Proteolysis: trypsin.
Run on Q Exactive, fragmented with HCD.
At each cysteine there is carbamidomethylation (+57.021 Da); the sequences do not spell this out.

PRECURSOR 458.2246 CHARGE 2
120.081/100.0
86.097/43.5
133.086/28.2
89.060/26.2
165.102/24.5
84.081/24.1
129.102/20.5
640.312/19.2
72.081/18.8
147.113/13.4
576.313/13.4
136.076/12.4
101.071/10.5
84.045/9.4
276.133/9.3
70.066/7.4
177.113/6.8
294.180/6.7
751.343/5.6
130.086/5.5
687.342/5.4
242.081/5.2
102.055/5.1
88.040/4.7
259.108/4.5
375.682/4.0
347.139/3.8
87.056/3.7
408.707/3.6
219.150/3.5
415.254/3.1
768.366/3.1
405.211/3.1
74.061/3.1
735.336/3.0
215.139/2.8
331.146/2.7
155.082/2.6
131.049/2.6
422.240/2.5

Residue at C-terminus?
That is lysine (K).

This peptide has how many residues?
7 amino acid residues.

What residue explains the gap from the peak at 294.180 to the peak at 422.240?
The gap equals 128.060 and corresponds to glutamine (Q), which has a residue mass of 128.059.

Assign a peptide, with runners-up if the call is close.
FQAM[Oxidation]QFK
Probability correct: 99%

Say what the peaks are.
120.081: imm(F) | 84.081: imm(K-NH3) | 129.102: y1-H2O | 640.312: y5 | 147.113: y1 | 576.313: y5-CH4SO | 101.071: imm(Q) | 84.045: imm(Q-NH3) | 276.133: b2 | 294.180: y2 | 751.343: y6-NH3 | 130.086: y1-NH3 | 259.108: b2-NH3 | 347.139: internal QAM[Oxidation] | 768.366: y6 | 405.211: y3-NH3 | 422.240: y3

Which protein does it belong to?
Acyl-CoA dehydrogenase, C-terminal domain protein (HMP0721_1528, E6MHP3, Pseudoramibacter alactolyticus), residues 277 to 283.

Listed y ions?
y1, y2, y3, y5 and y6.